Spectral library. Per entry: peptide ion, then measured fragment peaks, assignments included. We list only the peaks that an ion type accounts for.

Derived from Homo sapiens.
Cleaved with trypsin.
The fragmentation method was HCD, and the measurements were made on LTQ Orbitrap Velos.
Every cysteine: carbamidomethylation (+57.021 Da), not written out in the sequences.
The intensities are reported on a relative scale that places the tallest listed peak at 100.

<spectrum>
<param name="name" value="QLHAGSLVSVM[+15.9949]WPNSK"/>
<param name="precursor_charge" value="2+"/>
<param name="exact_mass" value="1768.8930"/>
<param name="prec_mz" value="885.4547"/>
<mz_values>159.091 209.104 214.154 234.146 361.198 362.181 379.209 428.211 445.240 631.321 764.879 778.357 789.426 853.458 876.455 876.943 964.455 1063.511 1122.561 1139.573 1176.589 1256.654 1320.672 1327.697 1391.701 1528.733</mz_values>
<intensity_values>13 14 14 19 11 15 39 16 100 20 57 18 14 12 32 57 27 14 14 19 14 13 32 17 34 14</intensity_values>
<annotation>"imm W" "HA internal" "a2" "y2" "b3-18" "b3-17" "b3" "y4-17" "y4" "y5" "y14(2+)" "y6" "b8-17" "p-64(2+)" "p-18(2+)" "p-17(2+)" "y8" "y9" "b11-17" "b11" "y10" "y12-64" "y12" "y13-64" "y13" "y14"</annotation>
</spectrum>
Reliability: 0.99